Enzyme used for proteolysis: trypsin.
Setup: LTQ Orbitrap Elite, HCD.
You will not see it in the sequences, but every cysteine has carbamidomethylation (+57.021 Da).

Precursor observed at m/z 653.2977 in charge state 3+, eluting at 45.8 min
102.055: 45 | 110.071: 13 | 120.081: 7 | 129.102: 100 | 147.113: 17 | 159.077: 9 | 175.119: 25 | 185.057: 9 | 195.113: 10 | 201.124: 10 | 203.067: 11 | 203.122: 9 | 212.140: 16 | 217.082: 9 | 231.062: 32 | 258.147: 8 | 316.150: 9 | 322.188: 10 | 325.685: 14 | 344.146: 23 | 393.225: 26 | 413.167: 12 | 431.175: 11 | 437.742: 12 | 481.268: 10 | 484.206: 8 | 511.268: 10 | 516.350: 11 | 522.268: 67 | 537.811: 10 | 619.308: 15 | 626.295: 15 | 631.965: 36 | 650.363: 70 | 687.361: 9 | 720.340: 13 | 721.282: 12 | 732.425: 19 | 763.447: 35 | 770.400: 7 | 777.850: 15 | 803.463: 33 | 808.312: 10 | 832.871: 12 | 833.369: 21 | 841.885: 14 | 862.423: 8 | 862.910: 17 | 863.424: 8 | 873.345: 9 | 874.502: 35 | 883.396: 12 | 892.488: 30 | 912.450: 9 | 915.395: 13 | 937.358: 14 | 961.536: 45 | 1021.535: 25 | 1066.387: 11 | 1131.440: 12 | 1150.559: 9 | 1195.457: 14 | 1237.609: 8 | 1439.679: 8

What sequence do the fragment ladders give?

The precursor's neutral mass is 1956.871 Da, given m/z 653.2977 and charge 3+.

y series, C-terminal end first, starting from the mass of water plus a proton (19.018):
y1 175.119: +156.101 = R
y2 322.188: +147.069 = F
y3 393.225: +71.037 = A
y4 522.268: +129.043 = E
y5 650.363: +128.095 = K
y6 763.447: +113.084 = L/I
y7 892.488: +129.041 = E
y8 1021.535: +129.047 = E
y10 1237.609: +216.074 = a gap that fits D + T, or E + S (order open)
y12 1439.679: +202.070 = a gap that fits A + M, or D + S (order open)
What is left from the last y ion to MH+: 518.20 = an open gap

b ladder, read from the N-terminal end, beginning with a proton (1.007):
b(n) 721.282: +720.275 = an open gap
b(n) 808.312: +87.030 = S
b(n) 937.358: +129.046 = E

Reading, N- to C-terminus: {518.20}{202.070}SEEELKEAFR (unresolved stretches are given as masses). Read L as L or I.

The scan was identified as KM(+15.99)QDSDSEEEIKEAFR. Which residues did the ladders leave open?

KM(+15.99)QD weighs 518.216, for the gap of 518.20.
SD weighs 202.059, for the gap of 202.070.
Its calculated mass is 1956.873 Da, and the precursor gives 1956.871.

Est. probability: 99%
Peak assignments: y1 175.119, y2 322.188, y3 393.225, y4 522.268, y5 650.363, y5++ 325.685, y6 763.447, y7 892.488, y8 1021.535, y8++ 511.268, y10 1237.609, y10++ 619.308, y12 1439.679, y12++ 720.340, y13++ 777.850, y14++ 841.885, y15++ 915.395, b6 721.282, b7 808.312, b8 937.358, y7-H2O++ 437.742, y14-H2O++ 832.871, y14-NH3++ 833.369, y15-CH4SO++ 883.396, b2-CH4SO 212.140, b10-CH4SO 1131.440, p-CH4SO+++ 631.965, int DS-H2O 185.057, int DS 203.067, int SE 217.082, int KE 258.147, E immonium 102.055, F immonium 120.081